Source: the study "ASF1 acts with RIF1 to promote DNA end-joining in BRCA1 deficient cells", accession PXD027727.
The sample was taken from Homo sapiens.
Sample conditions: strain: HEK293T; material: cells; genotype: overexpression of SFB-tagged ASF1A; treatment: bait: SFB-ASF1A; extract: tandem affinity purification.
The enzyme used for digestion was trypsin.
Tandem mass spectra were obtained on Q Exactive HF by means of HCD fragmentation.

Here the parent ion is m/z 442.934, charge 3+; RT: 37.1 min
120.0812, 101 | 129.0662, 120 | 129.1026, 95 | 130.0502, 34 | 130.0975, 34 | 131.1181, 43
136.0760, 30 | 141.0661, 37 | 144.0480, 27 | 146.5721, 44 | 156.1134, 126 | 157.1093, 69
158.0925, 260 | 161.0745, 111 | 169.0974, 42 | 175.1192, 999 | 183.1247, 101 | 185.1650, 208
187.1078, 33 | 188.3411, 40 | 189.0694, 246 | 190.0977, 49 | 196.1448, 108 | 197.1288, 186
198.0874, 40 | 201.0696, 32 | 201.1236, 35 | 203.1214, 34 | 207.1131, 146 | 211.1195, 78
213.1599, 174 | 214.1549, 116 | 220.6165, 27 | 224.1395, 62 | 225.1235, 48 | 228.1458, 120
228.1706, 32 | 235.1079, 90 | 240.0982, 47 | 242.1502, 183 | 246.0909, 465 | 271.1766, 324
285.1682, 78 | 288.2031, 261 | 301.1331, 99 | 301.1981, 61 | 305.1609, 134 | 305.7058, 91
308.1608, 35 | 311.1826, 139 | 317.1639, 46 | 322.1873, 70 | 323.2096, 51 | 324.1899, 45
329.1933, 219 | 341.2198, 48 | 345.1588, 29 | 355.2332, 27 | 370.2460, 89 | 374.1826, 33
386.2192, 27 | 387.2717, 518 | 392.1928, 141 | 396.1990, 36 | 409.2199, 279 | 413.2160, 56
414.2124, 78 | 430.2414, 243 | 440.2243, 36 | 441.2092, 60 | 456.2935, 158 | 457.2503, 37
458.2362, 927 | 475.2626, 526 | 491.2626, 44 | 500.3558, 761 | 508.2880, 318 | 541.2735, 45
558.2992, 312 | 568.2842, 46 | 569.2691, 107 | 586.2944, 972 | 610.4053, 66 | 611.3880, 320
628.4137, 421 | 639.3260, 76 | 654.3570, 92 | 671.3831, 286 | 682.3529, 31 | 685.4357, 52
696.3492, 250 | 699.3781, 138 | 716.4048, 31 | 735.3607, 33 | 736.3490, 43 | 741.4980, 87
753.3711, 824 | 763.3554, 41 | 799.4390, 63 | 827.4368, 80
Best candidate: RATEQLQIVLR (confident, 99%)
Bond coverage: 9 of 10
From protein: Importin-4 (IPO4, Q8TEX9)
Position in protein: 23-33
Organism: Homo sapiens
Measured neutral mass: 1325.780 Da
Residues whose order the peaks leave open: R1-A2
Annotated peaks: 157.1093 = y1-H2O, 158.0925 = y1-NH3, 175.1192 = y1, 185.1650 = IV-CO internal, 211.1195 = b2-NH3, 213.1599 = IV internal, 214.1549 = QL-CO internal, 220.6165 = b4-H2O 2+, 228.1458 = b2, 242.1502 = QL internal, 271.1766 = y2-NH3, 288.2031 = y2, 301.1981 = a3, 311.1826 = b3-H2O, 329.1933 = b3, 341.2198 = QIV internal, 355.2332 = LQI internal, 370.2460 = y3-NH3, 387.2717 = y3, 430.2414 = a4, 440.2243 = b4-H2O, 441.2092 = b4-NH3, 458.2362 = b4, 500.3558 = y4, 558.2992 = a5, 568.2842 = b5-H2O, 569.2691 = b5-NH3, 586.2944 = b5, 611.3880 = y5-NH3, 628.4137 = y5, 671.3831 = a6, 682.3529 = b6-NH3, 699.3781 = b6, 741.4980 = y6, 799.4390 = a7, 827.4368 = b7
Likely interfering peptide: MGGMVSFR/2 at m/z 442.71, with 189.0694 = b2, 246.0909 = b3, 322.1873 = y2, 409.2199 = y3, 508.2880 = y4, 639.3260 = y5, 696.3492 = y6, 753.3711 = y7